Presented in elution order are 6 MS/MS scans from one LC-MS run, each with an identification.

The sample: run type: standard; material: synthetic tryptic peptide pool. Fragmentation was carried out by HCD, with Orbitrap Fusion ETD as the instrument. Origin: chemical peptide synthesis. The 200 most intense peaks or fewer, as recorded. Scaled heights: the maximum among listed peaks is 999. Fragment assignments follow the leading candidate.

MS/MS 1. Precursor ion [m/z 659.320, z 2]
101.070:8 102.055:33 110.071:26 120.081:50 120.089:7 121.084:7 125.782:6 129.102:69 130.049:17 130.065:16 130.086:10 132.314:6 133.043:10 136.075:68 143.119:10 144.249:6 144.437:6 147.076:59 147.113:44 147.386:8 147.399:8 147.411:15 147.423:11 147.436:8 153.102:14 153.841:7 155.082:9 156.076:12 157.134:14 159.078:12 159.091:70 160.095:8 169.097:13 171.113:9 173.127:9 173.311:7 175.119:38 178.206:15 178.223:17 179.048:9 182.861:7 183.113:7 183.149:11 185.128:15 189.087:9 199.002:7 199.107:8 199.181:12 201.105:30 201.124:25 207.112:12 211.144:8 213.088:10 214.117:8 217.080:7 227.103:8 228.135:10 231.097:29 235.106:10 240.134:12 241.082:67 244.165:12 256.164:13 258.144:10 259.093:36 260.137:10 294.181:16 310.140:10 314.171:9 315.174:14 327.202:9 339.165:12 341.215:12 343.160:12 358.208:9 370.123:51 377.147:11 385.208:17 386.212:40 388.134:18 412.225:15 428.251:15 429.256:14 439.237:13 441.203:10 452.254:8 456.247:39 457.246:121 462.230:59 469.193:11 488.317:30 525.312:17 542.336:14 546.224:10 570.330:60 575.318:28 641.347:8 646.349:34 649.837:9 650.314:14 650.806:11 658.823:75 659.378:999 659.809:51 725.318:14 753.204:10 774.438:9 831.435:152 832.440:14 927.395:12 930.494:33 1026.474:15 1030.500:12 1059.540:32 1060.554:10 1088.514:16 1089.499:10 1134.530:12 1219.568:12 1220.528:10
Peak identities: y7 (831.435); y8-17^2+ (457.246); immonium W (159.091); y1-18 (129.102); b2-18 (241.082); y3 (462.230); b3-18 (370.123); y1 (147.113); b2 (259.093); y5 (646.349); y8 (930.494); a1 (102.055); y9 (1059.540); a2 (231.097); y4 (575.318); b3 (388.134); int AI (185.128); int AI-28 (157.134); b7-18 (725.318); y7 iso1 (832.440); y5-17^2+ (315.174); parent-18^2+ (650.314); b4-18 (469.193); parent-17^2+ (650.806); y2-18 (258.144); y1-17 (130.086); y9 iso1 (1060.554); immonium W iso1 (160.095); immonium Q (101.070)
Interpretation: EEEVGQAIWEK
Assignment confidence: 0.99

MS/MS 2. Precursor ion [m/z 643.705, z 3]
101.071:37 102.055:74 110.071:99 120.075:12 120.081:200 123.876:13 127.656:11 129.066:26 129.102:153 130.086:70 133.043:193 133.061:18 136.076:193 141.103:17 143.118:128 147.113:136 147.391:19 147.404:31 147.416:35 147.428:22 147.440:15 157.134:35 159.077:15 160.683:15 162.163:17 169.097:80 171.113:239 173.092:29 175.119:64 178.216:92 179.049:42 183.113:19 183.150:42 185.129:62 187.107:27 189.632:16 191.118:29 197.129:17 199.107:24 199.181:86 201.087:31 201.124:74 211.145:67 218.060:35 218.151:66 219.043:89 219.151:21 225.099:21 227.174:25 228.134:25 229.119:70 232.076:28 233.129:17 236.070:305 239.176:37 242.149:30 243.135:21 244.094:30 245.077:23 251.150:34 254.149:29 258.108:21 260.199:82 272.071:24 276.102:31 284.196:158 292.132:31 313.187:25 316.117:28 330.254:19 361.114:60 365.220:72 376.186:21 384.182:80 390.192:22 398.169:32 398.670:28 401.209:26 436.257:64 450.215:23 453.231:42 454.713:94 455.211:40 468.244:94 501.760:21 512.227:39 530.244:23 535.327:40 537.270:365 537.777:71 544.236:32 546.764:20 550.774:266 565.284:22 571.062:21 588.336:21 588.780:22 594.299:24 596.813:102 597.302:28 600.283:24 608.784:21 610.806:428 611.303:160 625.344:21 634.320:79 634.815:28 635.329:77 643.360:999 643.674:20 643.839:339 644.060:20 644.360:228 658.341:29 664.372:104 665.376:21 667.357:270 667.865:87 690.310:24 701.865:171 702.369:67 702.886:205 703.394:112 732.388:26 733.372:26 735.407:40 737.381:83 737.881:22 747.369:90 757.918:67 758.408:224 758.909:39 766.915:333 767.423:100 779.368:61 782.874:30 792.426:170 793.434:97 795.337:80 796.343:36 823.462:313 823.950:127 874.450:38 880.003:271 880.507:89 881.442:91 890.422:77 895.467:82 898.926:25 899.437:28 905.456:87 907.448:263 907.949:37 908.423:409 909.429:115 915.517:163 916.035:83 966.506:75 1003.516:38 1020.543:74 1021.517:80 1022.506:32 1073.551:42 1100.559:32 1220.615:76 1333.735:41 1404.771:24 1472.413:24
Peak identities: y14^2+ (766.915); y15^2+ (823.462); y16^2+ (880.003); b2 (171.113); y14-17^2+ (758.408); y13^2+ (702.886); y17^2+ (915.517); b3 (284.196); y1-18 (129.102); y1 (147.113); a2 (143.118); y15^2+ iso1 (823.950); y13^2+ iso1 (703.394); y14^2+ iso1 (767.423); y16^2+ iso1 (880.507); y2 (260.199); immonium E (102.055); y1-17 (130.086); y14-18^2+ (757.918); y12 (1333.735); y14-17^2+ iso1 (758.909); immonium Q (101.071); int LQA (313.187); y13 (1404.771); y10^2+ (588.336)
Interpretation: VALLQAASTSKQQETLIK
Assignment confidence: 0.90

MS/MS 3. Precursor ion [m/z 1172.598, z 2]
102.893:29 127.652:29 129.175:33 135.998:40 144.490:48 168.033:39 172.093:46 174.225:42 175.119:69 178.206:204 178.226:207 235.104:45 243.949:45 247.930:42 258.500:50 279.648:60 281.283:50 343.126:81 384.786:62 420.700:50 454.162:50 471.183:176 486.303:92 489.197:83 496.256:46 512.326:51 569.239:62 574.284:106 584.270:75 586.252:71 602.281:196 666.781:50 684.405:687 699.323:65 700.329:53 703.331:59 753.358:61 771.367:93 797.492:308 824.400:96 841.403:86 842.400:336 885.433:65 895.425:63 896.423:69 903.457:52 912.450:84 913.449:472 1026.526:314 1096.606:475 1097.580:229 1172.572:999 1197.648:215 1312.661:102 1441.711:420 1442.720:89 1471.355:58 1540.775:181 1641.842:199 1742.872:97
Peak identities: parent^2+ (1172.572); y6 (684.405); y10 (1096.606); y13 (1441.711); y7 (797.492); y11 (1197.648); y15 (1641.842); b6 (602.281); y14 (1540.775); b5-18 (471.183); a6 (574.284); y12 (1312.661); y16 (1742.872); y4 (486.303); y13 iso1 (1442.720); b5 (489.197); b4-18 (343.126); b6-18 (584.270); y1 (175.119); b9-18 (885.433); b7 (703.331); b9 (903.457)
Interpretation: SN(deam)GTQITTVEDTPSDIPTPTIR
Assignment confidence: 0.90

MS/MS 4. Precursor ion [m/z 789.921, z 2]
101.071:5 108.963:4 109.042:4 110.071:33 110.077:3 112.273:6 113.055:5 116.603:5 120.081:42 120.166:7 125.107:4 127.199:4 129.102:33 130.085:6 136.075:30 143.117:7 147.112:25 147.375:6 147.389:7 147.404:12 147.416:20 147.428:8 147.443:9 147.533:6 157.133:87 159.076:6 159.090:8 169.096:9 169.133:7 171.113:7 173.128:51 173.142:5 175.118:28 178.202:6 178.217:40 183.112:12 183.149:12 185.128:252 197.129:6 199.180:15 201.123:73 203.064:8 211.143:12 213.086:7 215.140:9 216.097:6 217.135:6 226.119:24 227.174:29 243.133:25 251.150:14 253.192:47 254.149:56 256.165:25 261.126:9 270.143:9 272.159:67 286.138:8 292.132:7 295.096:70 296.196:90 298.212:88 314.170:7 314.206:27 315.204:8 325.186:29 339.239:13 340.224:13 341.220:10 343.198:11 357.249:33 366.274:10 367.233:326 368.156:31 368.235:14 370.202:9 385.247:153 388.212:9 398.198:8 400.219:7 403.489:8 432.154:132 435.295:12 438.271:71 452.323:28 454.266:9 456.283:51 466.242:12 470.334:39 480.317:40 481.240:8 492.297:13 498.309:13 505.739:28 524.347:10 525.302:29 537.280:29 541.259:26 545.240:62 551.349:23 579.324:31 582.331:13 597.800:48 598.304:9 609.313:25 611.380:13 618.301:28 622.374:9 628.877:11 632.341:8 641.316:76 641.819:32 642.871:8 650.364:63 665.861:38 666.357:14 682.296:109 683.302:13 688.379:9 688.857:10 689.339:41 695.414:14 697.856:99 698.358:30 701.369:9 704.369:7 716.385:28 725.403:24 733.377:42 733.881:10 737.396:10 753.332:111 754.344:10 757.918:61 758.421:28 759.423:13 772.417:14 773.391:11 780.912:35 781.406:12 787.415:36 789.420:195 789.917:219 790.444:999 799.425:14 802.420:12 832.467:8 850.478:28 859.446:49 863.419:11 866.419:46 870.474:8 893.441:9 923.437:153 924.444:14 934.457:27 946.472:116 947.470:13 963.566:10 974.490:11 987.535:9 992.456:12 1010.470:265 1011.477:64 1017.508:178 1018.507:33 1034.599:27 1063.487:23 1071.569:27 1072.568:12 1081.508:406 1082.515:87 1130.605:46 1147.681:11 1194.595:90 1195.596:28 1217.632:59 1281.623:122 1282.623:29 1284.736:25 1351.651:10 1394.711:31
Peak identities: y10 (1081.508); b4-18 (367.233); y9 (1010.470); b2 (185.128); parent^2+ (789.917); y10-64 (1017.508); b4 (385.247); y8 (923.437); y3 (432.154); y12 (1281.623); y9-64 (946.472); y6 (753.332); y5 (682.296); y13^2+ (697.856); int LSI-18 (296.196); y11 (1194.595); b3 (298.212); y10 iso1 (1082.515); a2 (157.133); y12^2+ (641.316); int LS (201.123); y2 (295.096); int ALS (272.159); y9 iso1 (1011.477); y4 (545.240); parent-64^2+ (757.918); y12-64 (1217.632); int ALS-18 (254.149); int LS-28 (173.128); y8-64 (859.446); y11^2+ (597.800); y11-64 (1130.605); y7 (866.419); y14^2+ (733.377); y6-64 (689.339); b5-18 (480.317); y13-64^2+ (665.861); parent-18^2+ (780.912); immonium H (110.071); y10-64 iso1 (1018.507); a4 (357.249); y12^2+ iso1 (641.819); y3-64 (368.156); y13 (1394.711); y13^2+ iso1 (698.358); y12 iso1 (1282.623); y9^2+ (505.739); parent-64^2+ iso1 (758.421); b14^2+ (716.385); y11 iso1 (1195.596); y5-64 (618.301); int LSI (314.206); b11 (1034.599); y10^2+ (541.259); y12-64^2+ (609.313); b13 (1284.736); y10-18 (1063.487); b6-18 (551.349); y8 iso1 (924.444); y13-64^2+ iso1 (666.357); int HL (251.150); b4-18 iso1 (368.235); b8-18 (695.414); y5 iso1 (683.302); y9-64 iso1 (947.470); y9-18 (992.456); y7-64 (802.420); parent-18^2+ iso1 (781.406); int LS-18 (183.112); b12 (1147.681); y13-18^2+ (688.857); y6 iso1 (754.344); y14^2+ iso1 (733.881); y11^2+ iso1 (598.304); int HLH (388.212); y14-64^2+ (701.369); int LSI iso1 (315.204); y4-64 (481.240); b13^2+ (642.871); int GL (171.113); int GL-28 (143.117); int AS (159.076); int ASG (216.097)
Interpretation: LALSIASGLAHLHM(ox)E
Assignment confidence: 0.99

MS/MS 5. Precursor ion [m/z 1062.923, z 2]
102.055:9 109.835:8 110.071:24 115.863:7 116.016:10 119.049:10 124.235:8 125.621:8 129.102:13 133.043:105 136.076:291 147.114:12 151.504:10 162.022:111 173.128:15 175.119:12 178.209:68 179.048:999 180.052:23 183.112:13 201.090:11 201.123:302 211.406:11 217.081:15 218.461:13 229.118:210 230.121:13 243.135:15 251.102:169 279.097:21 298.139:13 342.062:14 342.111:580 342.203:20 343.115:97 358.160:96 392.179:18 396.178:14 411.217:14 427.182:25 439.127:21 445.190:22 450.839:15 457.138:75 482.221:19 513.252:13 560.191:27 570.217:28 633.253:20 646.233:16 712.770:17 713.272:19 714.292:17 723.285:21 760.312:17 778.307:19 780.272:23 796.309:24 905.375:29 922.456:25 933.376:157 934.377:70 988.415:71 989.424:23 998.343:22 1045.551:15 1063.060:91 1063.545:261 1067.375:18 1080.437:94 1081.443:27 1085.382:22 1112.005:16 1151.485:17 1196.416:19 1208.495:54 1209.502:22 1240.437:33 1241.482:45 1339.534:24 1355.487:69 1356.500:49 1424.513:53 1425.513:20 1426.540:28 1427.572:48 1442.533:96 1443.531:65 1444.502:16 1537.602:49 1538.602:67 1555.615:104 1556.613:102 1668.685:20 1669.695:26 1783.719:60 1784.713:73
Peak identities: y1 (179.048); y2 (342.111); a2 (201.123); immonium Y (136.076); b2 (229.118); int DY-28 (251.102); b8 (933.376); immonium C(cam) (133.043); b13 (1555.615); b13 iso1 (1556.613); y2 iso1 (343.115); b3 (358.160); b12 (1442.533); b9 (1080.437); y3 (457.138); b15 iso1 (1784.713); b8 iso1 (934.377); b11 (1355.487); b13-18 iso1 (1538.602); b12 iso1 (1443.531); b15 (1783.719); b12-18 (1424.513); b11 iso1 (1356.500); b13-18 (1537.602); a8 (905.375); y4 (570.217); b12-18 iso2 (1426.540); int HFC(cam)D (560.191); b9 iso1 (1081.443); b14 iso1 (1669.695); b4-18 (427.182); b7 (796.309); immonium H (110.071); y1 iso1 (180.052); b4 (445.190); int DY (279.097); y3-18 (439.127); b12-18 iso1 (1425.513); int LLD (342.203); b6 (633.253); b14 (1668.685); b12-18^2+ iso1 (713.272); b13^2+ (778.307); int LDY (392.179); b12-18^2+ (712.770); int ES (217.081); int LE (243.135); b2 iso1 (230.121); immonium E (102.055)
Interpretation: DLESMGYHFC(cam)DSLLDYC(cam)
Assignment confidence: 0.99

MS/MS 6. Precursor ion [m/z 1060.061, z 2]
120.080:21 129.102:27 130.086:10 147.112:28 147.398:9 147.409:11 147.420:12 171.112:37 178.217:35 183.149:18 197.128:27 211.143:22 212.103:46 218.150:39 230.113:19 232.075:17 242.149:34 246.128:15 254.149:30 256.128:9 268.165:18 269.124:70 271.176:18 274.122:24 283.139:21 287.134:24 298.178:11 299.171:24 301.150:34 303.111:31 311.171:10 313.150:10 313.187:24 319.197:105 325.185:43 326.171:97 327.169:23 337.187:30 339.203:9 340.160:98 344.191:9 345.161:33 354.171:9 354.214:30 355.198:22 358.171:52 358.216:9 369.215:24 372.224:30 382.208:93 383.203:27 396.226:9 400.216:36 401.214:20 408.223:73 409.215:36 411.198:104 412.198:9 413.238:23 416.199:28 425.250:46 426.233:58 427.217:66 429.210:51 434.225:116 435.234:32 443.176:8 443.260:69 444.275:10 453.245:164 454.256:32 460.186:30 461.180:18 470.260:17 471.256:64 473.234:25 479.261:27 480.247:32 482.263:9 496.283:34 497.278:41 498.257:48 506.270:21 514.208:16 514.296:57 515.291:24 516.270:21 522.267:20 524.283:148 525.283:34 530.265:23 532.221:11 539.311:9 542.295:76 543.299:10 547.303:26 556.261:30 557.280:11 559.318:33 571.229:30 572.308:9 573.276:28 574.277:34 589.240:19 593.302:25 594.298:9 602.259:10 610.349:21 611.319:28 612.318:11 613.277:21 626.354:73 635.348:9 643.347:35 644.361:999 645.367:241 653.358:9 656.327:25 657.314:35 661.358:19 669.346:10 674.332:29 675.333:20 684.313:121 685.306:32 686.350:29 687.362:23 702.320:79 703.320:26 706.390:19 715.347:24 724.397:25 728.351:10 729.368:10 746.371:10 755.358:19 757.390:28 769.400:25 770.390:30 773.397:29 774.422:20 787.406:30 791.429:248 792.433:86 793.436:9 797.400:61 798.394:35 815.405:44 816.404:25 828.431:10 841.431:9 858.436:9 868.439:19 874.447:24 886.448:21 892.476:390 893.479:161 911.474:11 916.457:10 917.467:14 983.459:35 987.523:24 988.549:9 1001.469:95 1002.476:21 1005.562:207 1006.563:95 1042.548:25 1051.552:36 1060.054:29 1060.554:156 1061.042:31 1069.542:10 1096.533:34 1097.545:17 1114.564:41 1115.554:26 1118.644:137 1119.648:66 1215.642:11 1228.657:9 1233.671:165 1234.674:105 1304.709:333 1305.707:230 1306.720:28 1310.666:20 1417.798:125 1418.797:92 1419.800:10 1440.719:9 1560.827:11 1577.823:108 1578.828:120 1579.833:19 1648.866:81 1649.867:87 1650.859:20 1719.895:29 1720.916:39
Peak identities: y6 (644.361); y8 (892.476); y12 (1304.709); y7 (791.429); y6 iso1 (645.367); y12 iso1 (1305.707); y9 (1005.562); y11 (1233.671); b6-18 (453.245); y8 iso1 (893.479); b7-18 (524.283); y10 (1118.644); y13 (1417.798); b8-18 (684.313); y14 iso1 (1578.828); y4 (434.225); y14 (1577.823); y11 iso1 (1234.674); y3 (319.197); int PLD (326.171); y9 iso1 (1006.563); b11 (1001.469); b5-18 (382.208); y13 iso1 (1418.797); y15 iso1 (1649.867); y7 iso1 (792.433); y15 (1648.866); b8 (702.320); b7 (542.295); y6-18 (626.354); a6 (443.260); y10 iso1 (1119.648); int PLDT (427.217); b6 (471.256); b9-18 (797.400); a7 (514.296); int PLDTA (498.257); int AGT-18 (212.103); b9 (815.405); b12 (1114.564); y2 (218.150); y16 iso1 (1720.916); b2 (171.112); b5 (400.216); parent-17^2+ (1051.552); b9-18 iso1 (798.394); b11-18 (983.459); b3 (242.149); int AGTA (301.150); b7-18 iso1 (525.283); int AC(cam)I (345.161); b6-18 iso1 (454.256); b8-18 iso1 (685.306); y4 iso1 (435.234); int AAC(cam) (303.111); int C(cam)IAD (460.186); a5 (372.224); a9 (787.406); parent^2+ (1060.054); y16 (1719.895); a8 (674.332); y1 (147.112); y12 iso2 (1306.720); int AAC(cam)I (416.199); y1-18 (129.102); b8 iso1 (703.320); b12 iso1 (1115.554); y5 (547.303); int FPLD (473.234); b9 iso1 (816.404); int C(cam)I (274.122); int GAGT (287.134); b4 (299.171); a7 iso1 (515.291); int PLD iso1 (327.169); int IADL (413.238); int PL (211.143); immonium F (120.080); b11 iso1 (1002.476); b10 (886.448); b14-18 (1310.666); a8 iso1 (675.333); y15 iso2 (1650.859); b5 iso1 (401.214); int AGT (230.113); b10-18 (868.439); y14 iso2 (1579.833); a4 (271.176); int PL-28 (183.149); int AC(cam) (232.075); int C(cam)I-28 (246.128); b7 iso1 (543.299); y1-17 (130.086); y13 iso2 (1419.800); y7 iso2 (793.436); int FPL (358.216)
Interpretation: LGAGTAAC(cam)IADLITFPLDTAK
Assignment confidence: 0.99